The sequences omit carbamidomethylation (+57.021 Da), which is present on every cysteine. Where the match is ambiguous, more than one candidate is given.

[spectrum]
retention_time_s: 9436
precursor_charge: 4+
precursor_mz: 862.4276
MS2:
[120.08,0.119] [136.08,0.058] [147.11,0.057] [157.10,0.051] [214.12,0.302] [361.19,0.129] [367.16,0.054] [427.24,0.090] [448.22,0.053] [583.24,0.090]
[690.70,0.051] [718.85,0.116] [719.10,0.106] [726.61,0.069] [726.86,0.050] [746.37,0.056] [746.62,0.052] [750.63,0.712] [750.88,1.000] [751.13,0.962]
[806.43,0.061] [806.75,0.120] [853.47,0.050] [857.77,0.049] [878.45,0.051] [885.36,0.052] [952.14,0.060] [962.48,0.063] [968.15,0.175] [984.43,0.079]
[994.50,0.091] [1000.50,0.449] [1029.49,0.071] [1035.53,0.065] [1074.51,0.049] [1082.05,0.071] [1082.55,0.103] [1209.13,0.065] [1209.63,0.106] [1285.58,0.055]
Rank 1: VNFSPPGDTN[+0.9840]SLFPGTWYLERVDEQHRRK, probability 0.85; else something unlisted, probability 0.15
Calculated mass: 3445.6804 Da
Mass error: +0.3 ppm
Intensity explained: 37%
Bond coverage: 9 of 28
Source protein: Hydroxymethylglutaryl-CoA synthase, mitochondrial (HMGCS2, P54868)
Protein's organism: Homo sapiens
Precursor neutral mass: 3445.681 Da
Labelled peaks:
  147.11 y1
  853.47 y6
  427.24 y6(2+)
  1035.53 y16(2+)
  690.70 y16(3+)
  1209.13 y19(2+)
  806.43 y19(3+)
  878.45 y21(3+)
  968.15 y24(3+)
  1000.50 y25(3+)
  1029.49 y26(3+)
  214.12 b2
  361.19 b3
  448.22 b4
  367.16 internal-PPGD
  583.24 internal-PPGDTN[+0.9840]
  120.08 imm F
  136.08 imm Y
  806.75 y19(3+) M+1
  1209.63 y19(2+) M+1

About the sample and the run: In terms of species, the sample is from Homo sapiens. Recorded for this sample: method: Q Exactive, LC-MS/MS. Proteins were cut into peptides with trypsin. Fragmentation: HCD.